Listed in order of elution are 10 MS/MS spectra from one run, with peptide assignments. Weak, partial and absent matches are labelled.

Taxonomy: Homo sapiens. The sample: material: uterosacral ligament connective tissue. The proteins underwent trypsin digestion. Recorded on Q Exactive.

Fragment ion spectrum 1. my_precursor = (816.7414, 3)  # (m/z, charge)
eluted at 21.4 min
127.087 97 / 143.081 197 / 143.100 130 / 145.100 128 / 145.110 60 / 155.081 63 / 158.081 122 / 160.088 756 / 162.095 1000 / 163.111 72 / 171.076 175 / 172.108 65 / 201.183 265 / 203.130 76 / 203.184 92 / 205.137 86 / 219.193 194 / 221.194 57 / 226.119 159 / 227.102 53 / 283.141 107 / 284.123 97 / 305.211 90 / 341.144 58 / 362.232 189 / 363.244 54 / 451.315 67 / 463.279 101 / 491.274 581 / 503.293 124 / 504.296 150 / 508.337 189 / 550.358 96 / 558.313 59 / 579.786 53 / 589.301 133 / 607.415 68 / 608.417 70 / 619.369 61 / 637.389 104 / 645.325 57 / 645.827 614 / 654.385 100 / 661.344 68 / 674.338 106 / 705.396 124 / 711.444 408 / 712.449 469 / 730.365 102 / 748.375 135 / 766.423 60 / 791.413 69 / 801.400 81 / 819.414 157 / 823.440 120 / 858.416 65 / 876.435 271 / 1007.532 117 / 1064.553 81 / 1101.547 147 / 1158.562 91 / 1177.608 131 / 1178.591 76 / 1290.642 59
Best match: (+304.21)-GEP(+15.99)GSAGPQGP(+15.99)P(+15.99)GPSGEEGK(+304.21) - 75%
Peaks accounted for: {"int. AGP": 226.119, "int. GPQ": 283.141, "int. GP(+15.99)P(+15.99)": 284.123, "tag ion": 305.211, "int. GP(+15.99)P(+15.99)G": 341.144, "b1": 362.232, "y1": 451.315, "a2": 463.279, "b2": 491.274, "y2": 508.337, "y9^2": 589.301, "y3-18": 619.369, "y3": 637.389, "y10^2": 645.827, "b4": 661.344, "y11^2": 674.338, "b5-18": 730.365, "b5": 748.375, "y4": 766.423, "a6": 791.413, "b6-18": 801.400, "b6": 819.414, "y5": 823.440, "b7-18": 858.416, "b7": 876.435, "y7": 1007.532, "y8": 1064.553, "b9": 1101.547, "b10": 1158.562, "y9": 1177.608, "y10": 1290.642}

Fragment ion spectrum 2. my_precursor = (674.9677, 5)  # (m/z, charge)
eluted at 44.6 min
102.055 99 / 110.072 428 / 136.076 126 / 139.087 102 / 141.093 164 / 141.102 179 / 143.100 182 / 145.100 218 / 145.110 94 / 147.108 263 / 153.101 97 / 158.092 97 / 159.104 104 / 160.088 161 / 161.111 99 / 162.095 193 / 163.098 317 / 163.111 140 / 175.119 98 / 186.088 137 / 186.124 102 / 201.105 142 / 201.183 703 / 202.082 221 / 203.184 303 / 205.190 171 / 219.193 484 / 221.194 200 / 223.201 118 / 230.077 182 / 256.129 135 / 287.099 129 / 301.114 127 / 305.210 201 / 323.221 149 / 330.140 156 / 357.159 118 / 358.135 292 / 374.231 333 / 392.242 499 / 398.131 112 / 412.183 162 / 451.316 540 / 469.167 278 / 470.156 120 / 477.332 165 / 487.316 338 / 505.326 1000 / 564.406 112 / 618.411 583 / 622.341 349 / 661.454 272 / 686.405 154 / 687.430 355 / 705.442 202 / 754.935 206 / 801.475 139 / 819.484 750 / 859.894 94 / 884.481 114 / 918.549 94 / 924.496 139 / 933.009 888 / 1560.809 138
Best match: (+304.21)-SLLSNVEGDNAVPMQHNNRPTQPLK(+304.21) via the M+3 peak - 95%
Modifications: an iTRAQ 8-plex tag on the N-terminus and an iTRAQ 8-plex tag on K25
Matched intensity: 58%
Cleavages seen: 13 of 24
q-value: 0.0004
Protein's organism: Homo sapiens
Order taken from the database: E7-V12, M14-Q15, N17-Q22
Peaks accounted for: {"immonium E": 102.055, "immonium H": 110.072, "int. NA-28": 158.092, "int. NA": 186.088, "int. SN": 202.082, "int. DN": 230.077, "int. GDN": 287.099, "int. DNA": 301.114, "tag ion": 305.210, "int. PMQ": 357.159, "int. GDNA": 358.135, "b1": 392.242, "y1": 451.316, "a2": 477.332, "b2-18": 487.316, "b2": 505.326, "y2": 564.406, "b3": 618.411, "y13^3": 622.341, "y3": 661.454, "y9^2": 686.405, "b4-18": 687.430, "b4": 705.442, "y10^2": 754.935, "b5-18": 801.475, "b5": 819.484, "y12^2": 884.481, "b6": 918.549, "y13-17^2": 924.496, "y13^2": 933.009}

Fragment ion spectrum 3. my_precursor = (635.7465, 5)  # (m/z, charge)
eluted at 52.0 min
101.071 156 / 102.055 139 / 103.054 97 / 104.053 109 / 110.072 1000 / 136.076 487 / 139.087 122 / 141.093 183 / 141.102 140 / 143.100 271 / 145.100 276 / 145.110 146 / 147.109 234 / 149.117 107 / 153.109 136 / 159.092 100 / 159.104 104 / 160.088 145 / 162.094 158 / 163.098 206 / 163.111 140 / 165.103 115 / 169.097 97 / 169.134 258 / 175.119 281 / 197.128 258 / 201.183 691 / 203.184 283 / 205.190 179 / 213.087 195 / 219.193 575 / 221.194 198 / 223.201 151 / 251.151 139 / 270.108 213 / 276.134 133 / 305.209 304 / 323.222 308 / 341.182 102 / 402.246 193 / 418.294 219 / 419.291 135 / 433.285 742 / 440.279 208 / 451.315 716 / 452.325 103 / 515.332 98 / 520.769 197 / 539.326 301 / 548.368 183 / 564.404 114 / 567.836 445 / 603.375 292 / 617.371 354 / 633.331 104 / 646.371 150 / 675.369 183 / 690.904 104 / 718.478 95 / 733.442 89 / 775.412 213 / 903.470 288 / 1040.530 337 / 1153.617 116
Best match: (+304.21)-QK(+304.21)PDGVFQEDAPVIHQEMIGGLR via the M+2 peak - 98%
Modifications: an iTRAQ 8-plex tag on the N-terminus and an iTRAQ 8-plex tag on K2
Matched intensity: 38%
Cleavages seen: 14 of 22
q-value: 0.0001
Protein's organism: Homo sapiens
Order taken from the database: Q1-K2, P3-D4, Q8-A11, P12-V13, G20-L22
Peaks accounted for: {"immonium Q": 101.071, "immonium E": 102.055, "immonium M": 104.053, "immonium H": 110.072, "y1": 175.119, "int. PDG": 270.108, "y4": 402.246, "b2^2": 433.285, "y5": 515.332, "y9^2": 520.769, "b4^2": 539.326, "b5^2": 567.836, "b6^2": 617.371, "y6": 646.371, "y12^2": 675.369, "b7^2": 690.904, "y7": 775.412, "y8": 903.470, "y9": 1040.530, "y10": 1153.617}

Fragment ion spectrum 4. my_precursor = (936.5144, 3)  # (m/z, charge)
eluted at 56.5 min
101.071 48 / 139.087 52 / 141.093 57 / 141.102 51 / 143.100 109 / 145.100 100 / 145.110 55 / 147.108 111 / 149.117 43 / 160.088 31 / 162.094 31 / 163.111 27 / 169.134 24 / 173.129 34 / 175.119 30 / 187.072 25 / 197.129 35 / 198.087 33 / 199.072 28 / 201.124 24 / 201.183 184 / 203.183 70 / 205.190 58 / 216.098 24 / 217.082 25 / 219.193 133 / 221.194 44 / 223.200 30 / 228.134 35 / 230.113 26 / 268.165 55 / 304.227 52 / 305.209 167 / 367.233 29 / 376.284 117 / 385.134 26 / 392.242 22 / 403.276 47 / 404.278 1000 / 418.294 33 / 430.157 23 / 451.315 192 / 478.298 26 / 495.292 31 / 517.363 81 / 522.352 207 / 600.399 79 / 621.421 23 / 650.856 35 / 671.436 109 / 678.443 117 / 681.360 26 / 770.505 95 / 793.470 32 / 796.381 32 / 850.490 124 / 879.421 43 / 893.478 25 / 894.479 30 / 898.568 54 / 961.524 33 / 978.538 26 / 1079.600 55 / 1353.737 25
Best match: (+304.21)-VPVAVQGEDTVQSLTQGDGVAK(+304.21) via the M+1 peak - 95% / (+304.21)-VPVAVQGEDTVQ(+0.98)SLTQGDGVAK(+304.21) - 5%
The 1 Da shift has two readings: isotope or deamidation.
Modifications: an iTRAQ 8-plex tag on the N-terminus and an iTRAQ 8-plex tag on K22
Matched intensity: 62%
Cleavages seen: 12 of 21
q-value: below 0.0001
Protein's organism: Homo sapiens
Order taken from the database: P2-V3, G7-L14, T15-Q16
Peaks accounted for (best match): {"immonium Q": 101.071, "int. PV-28": 169.134, "int. TV-28": 173.129, "int. GE": 187.072, "int. PV": 197.129, "int. QS-18": 198.087, "int. DT-18": 199.072, "int. TV": 201.124, "int. QS": 216.098, "int. DT": 217.082, "int. VQ": 228.134, "int. TQ": 230.113, "int. PVA": 268.165, "tag ion": 305.209, "int. PVAV": 367.233, "a1": 376.284, "b1": 404.278, "int. QGED": 430.157, "y1": 451.315, "int. PVAVQ": 495.292, "y2": 522.352, "b3": 600.399, "y3": 621.421, "b4": 671.436, "y4": 678.443, "b5": 770.505, "y5": 793.470, "y6": 850.490, "b6": 898.568, "y7-17": 961.524, "y8": 1079.600}

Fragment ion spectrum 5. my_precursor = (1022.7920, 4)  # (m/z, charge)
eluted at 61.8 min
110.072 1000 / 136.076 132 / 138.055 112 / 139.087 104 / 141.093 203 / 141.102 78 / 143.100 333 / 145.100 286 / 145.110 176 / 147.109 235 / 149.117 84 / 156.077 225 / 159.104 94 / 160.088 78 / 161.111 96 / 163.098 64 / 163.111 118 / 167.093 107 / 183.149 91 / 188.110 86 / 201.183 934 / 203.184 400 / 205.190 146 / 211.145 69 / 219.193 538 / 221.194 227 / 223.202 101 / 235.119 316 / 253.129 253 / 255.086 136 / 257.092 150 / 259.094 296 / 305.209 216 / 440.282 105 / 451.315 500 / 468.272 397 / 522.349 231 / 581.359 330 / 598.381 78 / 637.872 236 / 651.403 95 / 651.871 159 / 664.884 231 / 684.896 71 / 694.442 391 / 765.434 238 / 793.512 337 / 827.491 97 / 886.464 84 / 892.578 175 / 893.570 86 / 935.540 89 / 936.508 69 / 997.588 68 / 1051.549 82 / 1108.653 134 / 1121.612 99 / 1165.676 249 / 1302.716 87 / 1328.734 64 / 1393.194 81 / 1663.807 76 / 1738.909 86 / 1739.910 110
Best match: (+304.21)-YLIVVTDGHPLEGYK(+304.21)EPC(+57.02)GGLEDAVNEAK(+304.21) via the M+2 peak - 98%
Modifications: an iTRAQ 8-plex tag on the N-terminus, an iTRAQ 8-plex tag on K15, carbamidomethylation on C18 and an iTRAQ 8-plex tag on K29
Matched intensity: 39%
Cleavages seen: 14 of 28
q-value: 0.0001
Protein's organism: Homo sapiens
Order taken from the database: T6-D7, P10-E16, P17-D23, A24-V25
Peaks accounted for: {"immonium H": 110.072, "immonium Y": 136.076, "tag ion": 305.209, "a1": 440.282, "y1": 451.315, "b1": 468.272, "y2": 522.349, "b2": 581.359, "y3": 651.403, "b9^2": 651.871, "b3": 694.442, "y4": 765.434, "b4": 793.512, "b5": 892.578, "y6": 935.540, "b7": 1108.653, "b8": 1165.676, "b9": 1302.716, "y13": 1663.807}

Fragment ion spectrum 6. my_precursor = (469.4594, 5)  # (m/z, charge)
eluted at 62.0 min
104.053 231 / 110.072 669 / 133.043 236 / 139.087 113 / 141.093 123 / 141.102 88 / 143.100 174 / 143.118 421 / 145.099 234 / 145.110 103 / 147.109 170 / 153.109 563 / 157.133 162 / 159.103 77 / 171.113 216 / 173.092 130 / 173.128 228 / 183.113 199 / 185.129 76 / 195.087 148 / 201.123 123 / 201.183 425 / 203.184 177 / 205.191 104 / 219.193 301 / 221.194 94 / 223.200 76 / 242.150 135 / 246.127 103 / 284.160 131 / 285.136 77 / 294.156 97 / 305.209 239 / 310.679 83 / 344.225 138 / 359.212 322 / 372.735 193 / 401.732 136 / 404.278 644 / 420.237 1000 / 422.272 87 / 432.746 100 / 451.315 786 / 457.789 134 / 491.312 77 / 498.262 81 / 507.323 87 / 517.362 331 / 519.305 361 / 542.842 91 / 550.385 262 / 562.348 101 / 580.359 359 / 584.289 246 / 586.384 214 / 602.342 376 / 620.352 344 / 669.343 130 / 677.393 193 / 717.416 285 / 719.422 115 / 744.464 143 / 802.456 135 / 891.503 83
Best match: (+304.21)-DVTVTAIGIGDMFHEK(+304.21) via the M+2 peak - 99%
Modifications: an iTRAQ 8-plex tag on the N-terminus and an iTRAQ 8-plex tag on K16
Matched intensity: 55%
Cleavages seen: 12 of 15
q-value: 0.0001
Protein's organism: Homo sapiens
Order taken from the database: T5-A6, G8-I9, G10-D11
Peaks accounted for: {"immonium M": 104.053, "immonium H": 110.072, "int. IG-28": 143.118, "int. AI-28": 157.133, "int. IG": 171.113, "int. TA": 173.092, "int. VT-28": 173.128, "int. VT-18": 183.113, "int. AI": 185.129, "int. VT": 201.123, "int. AIG": 242.150, "int. FH": 285.136, "tag ion": 305.209, "y3^2": 359.212, "b1": 420.237, "y4^2": 432.746, "y1": 451.315, "a2": 491.312, "y5^2": 498.262, "b2": 519.305, "y2-18": 562.348, "y2": 580.359, "y7^2": 584.289, "b3-18": 602.342, "b3": 620.352, "y9^2": 669.343, "y3": 717.416, "b4": 719.422, "b5-18": 802.456, "b6": 891.503}

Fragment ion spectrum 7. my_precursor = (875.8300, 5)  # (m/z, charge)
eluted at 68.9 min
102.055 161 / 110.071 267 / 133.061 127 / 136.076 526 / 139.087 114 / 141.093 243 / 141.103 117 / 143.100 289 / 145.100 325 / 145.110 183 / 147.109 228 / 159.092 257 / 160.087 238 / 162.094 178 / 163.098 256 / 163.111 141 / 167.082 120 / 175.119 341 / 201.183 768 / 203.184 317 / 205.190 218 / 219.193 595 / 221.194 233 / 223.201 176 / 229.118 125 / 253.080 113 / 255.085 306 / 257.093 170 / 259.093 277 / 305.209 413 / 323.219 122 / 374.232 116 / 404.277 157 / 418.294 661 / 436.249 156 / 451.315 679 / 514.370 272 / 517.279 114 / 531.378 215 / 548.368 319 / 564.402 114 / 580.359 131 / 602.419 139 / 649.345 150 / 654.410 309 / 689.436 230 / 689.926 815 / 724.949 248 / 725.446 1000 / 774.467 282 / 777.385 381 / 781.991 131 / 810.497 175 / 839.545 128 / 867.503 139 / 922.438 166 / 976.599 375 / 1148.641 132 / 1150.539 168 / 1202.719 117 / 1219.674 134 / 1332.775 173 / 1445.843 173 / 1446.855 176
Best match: (+304.21)-SQETGDLDVGGLQETDK(+304.21)IIEVEEEQEDPYLNDR via the M+3 peak - 35% / (+304.21)-SQETGDLDVGGLQ(+0.98)ETDK(+304.21)IIEVEEEQEDPYLNDR via the M+2 peak - 15% / (+304.21)-SQETGDLDVGGLQETDK(+304.21)IIEVEEEQ(+0.98)EDPYLNDR via the M+2 peak - 10%
The 1 Da shift has two readings: isotope or deamidation.
Peaks accounted for (best match): {"immonium E": 102.055, "immonium Y": 136.076, "y1": 175.119, "tag ion": 305.209, "y4": 517.279, "b3": 649.345, "y6": 777.385, "b6": 922.438, "b8": 1150.539}

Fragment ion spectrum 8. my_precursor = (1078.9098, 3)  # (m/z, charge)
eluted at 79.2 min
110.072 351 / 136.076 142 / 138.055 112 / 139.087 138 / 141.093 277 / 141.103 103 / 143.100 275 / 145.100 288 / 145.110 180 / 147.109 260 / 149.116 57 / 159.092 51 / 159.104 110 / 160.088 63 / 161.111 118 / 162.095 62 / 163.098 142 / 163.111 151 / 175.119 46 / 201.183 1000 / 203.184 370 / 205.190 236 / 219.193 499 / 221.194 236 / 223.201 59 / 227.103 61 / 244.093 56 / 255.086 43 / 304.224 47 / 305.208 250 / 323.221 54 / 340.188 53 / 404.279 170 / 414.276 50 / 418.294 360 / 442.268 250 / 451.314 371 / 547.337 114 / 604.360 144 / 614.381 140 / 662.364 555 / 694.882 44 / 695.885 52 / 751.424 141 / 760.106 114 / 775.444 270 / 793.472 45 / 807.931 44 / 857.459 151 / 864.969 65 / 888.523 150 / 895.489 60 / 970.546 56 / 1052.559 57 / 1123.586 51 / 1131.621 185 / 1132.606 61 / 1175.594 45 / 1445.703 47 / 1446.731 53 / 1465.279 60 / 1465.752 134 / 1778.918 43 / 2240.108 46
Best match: (+304.21)-LEDLLQDAQDEK(+304.21)EQ(+0.98)LNEYK(+304.21) - 45% / (+304.21)-LEDLLQDAQDEK(+304.21)EQLNEYK(+304.21) via the M+1 peak - 25% / (+304.21)-LEDLLQDAQ(+0.98)DEK(+304.21)EQLNEYK(+304.21) - 20%
Protein's organism: Homo sapiens
Peaks accounted for (best match): {"immonium Y": 136.076, "tag ion": 305.208, "b1": 418.294, "y1": 451.314, "b2": 547.337, "y2": 614.381, "b3": 662.364, "b4": 775.444, "y4": 857.459, "b5": 888.523, "y9^2": 895.489, "y5": 970.546, "y12^2": 1052.559, "b7": 1131.621}

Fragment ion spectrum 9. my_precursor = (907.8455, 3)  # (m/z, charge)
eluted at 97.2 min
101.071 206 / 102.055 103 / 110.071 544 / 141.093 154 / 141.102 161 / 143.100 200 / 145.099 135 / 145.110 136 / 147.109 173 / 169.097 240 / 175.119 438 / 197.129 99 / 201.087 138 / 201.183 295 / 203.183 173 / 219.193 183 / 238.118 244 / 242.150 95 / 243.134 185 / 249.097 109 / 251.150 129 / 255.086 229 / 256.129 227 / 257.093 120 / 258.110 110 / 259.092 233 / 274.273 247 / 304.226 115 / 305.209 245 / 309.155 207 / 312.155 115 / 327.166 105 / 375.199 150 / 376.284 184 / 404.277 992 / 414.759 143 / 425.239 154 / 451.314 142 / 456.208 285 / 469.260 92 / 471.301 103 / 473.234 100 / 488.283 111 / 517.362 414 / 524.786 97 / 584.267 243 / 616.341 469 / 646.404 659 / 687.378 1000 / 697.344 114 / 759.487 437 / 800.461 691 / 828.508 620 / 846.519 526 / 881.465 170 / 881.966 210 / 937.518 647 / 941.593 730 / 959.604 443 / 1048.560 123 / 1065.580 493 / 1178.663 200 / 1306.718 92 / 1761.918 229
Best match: (+304.21)-VLELSIPASAEQIQHLAGAIAER via the M+1 peak - 99%
Modifications: an iTRAQ 8-plex tag on the N-terminus
Matched intensity: 77%
Cleavages seen: 16 of 22
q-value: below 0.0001
Protein's organism: Homo sapiens
Order taken from the database: P7-E11, G18-A19, A21-E22
Peaks accounted for: {"immonium Q": 101.071, "immonium E": 102.055, "immonium H": 110.071, "int. PA-28": 141.102, "int. PA": 169.097, "y1": 175.119, "int. AE": 201.087, "int. PAS-18": 238.118, "int. QI": 242.150, "int. LE": 243.134, "int. HL": 251.150, "int. PAS": 256.129, "int. EQ": 258.110, "int. PASA": 327.166, "y3": 375.199, "a1": 376.284, "b1": 404.277, "int. PASAE": 456.208, "y9^2": 469.260, "y4": 488.283, "b2": 517.362, "y10-17^2": 524.786, "int. PASAEQ": 584.267, "y6": 616.341, "b3": 646.404, "y7": 687.378, "b4": 759.487, "y8": 800.461, "b5-18": 828.508, "b5": 846.519, "y17^2": 881.465, "y17^2 isotope": 881.966, "y9": 937.518, "b6-18": 941.593, "b6": 959.604, "y10-17": 1048.560, "y10": 1065.580, "y11": 1178.663, "y12": 1306.718, "y17": 1761.918}

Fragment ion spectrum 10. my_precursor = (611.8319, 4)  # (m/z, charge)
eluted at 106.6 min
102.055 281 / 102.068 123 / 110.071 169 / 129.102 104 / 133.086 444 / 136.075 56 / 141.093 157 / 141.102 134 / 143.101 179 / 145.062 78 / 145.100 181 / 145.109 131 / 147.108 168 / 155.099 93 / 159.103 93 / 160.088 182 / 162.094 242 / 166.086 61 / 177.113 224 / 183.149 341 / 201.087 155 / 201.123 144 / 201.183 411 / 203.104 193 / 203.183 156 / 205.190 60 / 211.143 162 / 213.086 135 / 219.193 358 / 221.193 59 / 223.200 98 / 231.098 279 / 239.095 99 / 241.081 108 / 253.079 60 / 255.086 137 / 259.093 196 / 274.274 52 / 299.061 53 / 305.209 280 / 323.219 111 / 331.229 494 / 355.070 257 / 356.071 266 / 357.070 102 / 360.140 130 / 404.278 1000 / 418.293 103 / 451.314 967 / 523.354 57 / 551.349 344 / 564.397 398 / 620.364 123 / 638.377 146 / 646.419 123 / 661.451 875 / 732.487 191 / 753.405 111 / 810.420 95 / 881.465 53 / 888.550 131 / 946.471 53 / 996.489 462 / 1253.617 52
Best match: (+304.21)-VFSN(+0.98)GADLSGVTEEAPLK(+304.21) via the M+1 peak - 80%
Peaks accounted for: {"immonium E": 102.055, "int. PL-28": 183.149, "int. EA": 201.087, "int. LS": 201.123, "int. PL": 211.143, "int. TE-18": 213.086, "int. TE": 231.098, "int. EE-18": 241.081, "int. EE": 259.093, "tag ion": 305.209, "y3^2": 331.229, "int. TEE": 360.140, "b1": 404.278, "y1": 451.314, "a2": 523.354, "b2": 551.349, "y2": 564.397, "b3-18": 620.364, "b3": 638.377, "y3": 661.451, "y4": 732.487, "b4": 753.405, "b5": 810.420, "b6": 881.465, "b7": 996.489, "b10": 1253.617}